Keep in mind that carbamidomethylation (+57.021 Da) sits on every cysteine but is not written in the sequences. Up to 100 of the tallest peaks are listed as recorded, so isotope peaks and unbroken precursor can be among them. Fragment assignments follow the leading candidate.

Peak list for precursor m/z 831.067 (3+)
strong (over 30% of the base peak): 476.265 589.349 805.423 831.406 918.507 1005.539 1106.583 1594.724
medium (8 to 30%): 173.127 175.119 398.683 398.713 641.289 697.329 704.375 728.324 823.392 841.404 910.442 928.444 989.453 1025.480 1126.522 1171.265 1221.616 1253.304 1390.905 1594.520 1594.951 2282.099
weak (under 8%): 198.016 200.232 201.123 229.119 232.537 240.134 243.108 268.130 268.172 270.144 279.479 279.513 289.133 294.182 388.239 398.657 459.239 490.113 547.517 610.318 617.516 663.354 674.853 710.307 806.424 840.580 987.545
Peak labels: 175.12 (y1 +R), 476.27 (y4 +GLM), 589.35 (y5 +I), 704.38 (y6 +D), 805.42 (y7 +T), 918.51 (y8 +I), 1005.54 (y9 +S), 1106.58 (y10 +T), 1221.62 (y11 +D), 641.29 (b6), 728.32 (b7 +S), 841.40 (b8 +I), 928.44 (b9 +S), 289.13 (y2-NH3), 459.24 (y4-NH3), 270.14 (b3-H2O), 710.31 (b7-H2O), 823.39 (b8-H2O), 173.13 (int. SI-CO), 201.12 (int. SI), 229.12 (int. DI), 806.42 (y7 M+1)
Ranking:
* SSISHESISNNNDTSITDIGLMR, 0.90
PTMs: none
Elemental formula: C100H167N31O41S
Theoretical neutral mass: 2490.1656 Da
Matched intensity: 63%
Backbone bonds with an ion: 13 of 22
Observed mass: 2490.179 Da
Order taken from the database: S1-E6, G20-M22

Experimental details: The sample analysed here came from Schistosoma mansoni. Recorded for this sample: material: esophageal fragment; time: adult, 45 days after mouse infection. Digestion: trypsin.